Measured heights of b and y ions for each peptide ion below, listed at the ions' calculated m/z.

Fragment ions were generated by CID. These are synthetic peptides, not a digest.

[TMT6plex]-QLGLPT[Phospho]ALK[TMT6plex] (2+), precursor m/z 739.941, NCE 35
    358.2288 | 19 "b(1)"
    371.2091 | 2 "y(4)++"
    376.2757 | 39 "y(1)"
    419.7355 | 1 "y(5)++"
    471.3128 | 21 "b(2)"
    489.3598 | 19 "y(2)"
    528.3343 | 21 "b(3)"
    560.3969 | 64 "y(3)"
    561.3303 | 15 "y(8)++"
    641.4184 | 100 "b(4)"
    741.4109 | 8 "y(4)"
    838.4637 | 32 "y(5)"
    919.4852 | 5 "b(6)"
    951.5477 | 3 "y(6)"
    990.5223 | 4 "b(7)"
    1008.5692 | 11 "y(7)"
    1103.6063 | 16 "b(8)"
    1121.6533 | 11 "y(8)"

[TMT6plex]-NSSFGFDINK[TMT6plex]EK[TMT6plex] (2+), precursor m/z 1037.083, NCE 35
    344.2131 | 5 "b(1)"
    376.2757 | 16 "y(1)"
    431.2452 | 6 "b(2)"
    505.3183 | 7 "y(2)"
    518.2772 | 9 "b(3)"
    602.8687 | 3 "y(6)++"
    665.3456 | 7 "b(4)"
    676.4030 | 3 "y(7)++"
    704.9136 | 5 "y(8)++"
    722.3671 | 11 "b(5)"
    778.4479 | 7 "y(9)++"
    821.9639 | 4 "y(10)++"
    849.4486 | 10 "b(11)++"
    862.5762 | 15 "y(3)"
    865.4799 | 11 "y(11)++"
    869.4355 | 13 "b(6)"
    976.6191 | 20 "y(4)"
    984.4624 | 100 "b(7)"
    1089.7032 | 96 "y(5)"
    1097.5465 | 8 "b(8)"
    1204.7301 | 26 "y(6)"
    1211.5895 | 7 "b(9)"
    1351.7986 | 6 "y(7)"
    1408.8201 | 21 "y(8)"
    1555.8884 | 13 "y(9)"
    1568.8473 | 4 "b(10)"
    1642.9205 | 6 "y(10)"
    1697.8899 | 20 "b(11)"
    1729.9525 | 10 "y(11)"

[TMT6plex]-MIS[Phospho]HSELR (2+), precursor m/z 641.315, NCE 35
    252.6425 | 2 "y(4)++"
    288.2030 | 100 "y(2)"
    321.1719 | 2 "y(5)++"
    361.2107 | 21 "b(1)"
    389.6797 | 1 "b(4)++"
    404.6711 | 2 "y(6)++"
    417.2456 | 18 "y(3)"
    433.1957 | 16 "b(5)++"
    461.2131 | 5 "y(7)++"
    474.2948 | 29 "b(2)"
    497.7169 | 7 "b(6)++"
    504.2776 | 24 "y(4)"
    554.2590 | 6 "b(7)++"
    778.3521 | 7 "b(4)"
    808.3349 | 21 "y(6)"
    865.3840 | 8 "b(5)"
    921.4189 | 4 "y(7)"
    994.4266 | 42 "b(6)"
    1107.5107 | 15 "b(7)"